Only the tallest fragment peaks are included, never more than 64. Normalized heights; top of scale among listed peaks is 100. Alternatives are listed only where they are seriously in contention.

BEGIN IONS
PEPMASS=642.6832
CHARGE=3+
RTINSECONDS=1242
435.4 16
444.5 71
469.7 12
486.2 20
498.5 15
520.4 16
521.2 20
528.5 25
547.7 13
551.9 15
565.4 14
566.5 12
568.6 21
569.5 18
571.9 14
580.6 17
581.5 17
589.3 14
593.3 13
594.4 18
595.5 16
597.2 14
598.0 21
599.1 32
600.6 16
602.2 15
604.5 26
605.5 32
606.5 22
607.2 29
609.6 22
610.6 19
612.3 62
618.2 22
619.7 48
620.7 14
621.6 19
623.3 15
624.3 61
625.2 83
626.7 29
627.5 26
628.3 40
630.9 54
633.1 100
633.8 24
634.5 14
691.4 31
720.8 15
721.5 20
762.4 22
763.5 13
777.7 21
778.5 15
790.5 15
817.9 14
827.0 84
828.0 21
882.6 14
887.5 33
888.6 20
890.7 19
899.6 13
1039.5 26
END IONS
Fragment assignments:
m/z 604.5: y5
m/z 691.4: y6
m/z 887.5: y8
m/z 444.5: y8^2+
m/z 720.8: y12^2+
m/z 777.7: y13^2+
m/z 827.0: y14^2+
m/z 486.2: b4
m/z 623.3: b5
m/z 1039.5: b8
m/z 520.4: b8^2+
m/z 890.7: b15^2+
m/z 605.5: y15^3+ or b5-H2O
m/z 790.5: y7 or b13^2+
m/z 888.6: y8 isotope
Proposed peptide: LC[+57.0215]VLHEK[+58.0055]TPVSEKVTK, probability 0.70
Neutral mass: 1925.028 Da

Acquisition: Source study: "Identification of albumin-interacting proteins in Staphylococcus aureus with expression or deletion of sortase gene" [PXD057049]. The sample analysed here came from Staphylococcus aureus. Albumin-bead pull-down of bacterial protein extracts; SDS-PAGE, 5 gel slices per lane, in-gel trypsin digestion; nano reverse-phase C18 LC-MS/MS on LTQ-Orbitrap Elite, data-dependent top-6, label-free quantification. The sample: genotype: srtA deletion; treatment: albumin bait; extract: albumin pull-down. Proteolysis: trypsin. Peptides were fragmented with CID and the spectra were recorded on LTQ Orbitrap Elite. The fragment scans are low resolution (about ±0.5 m/z).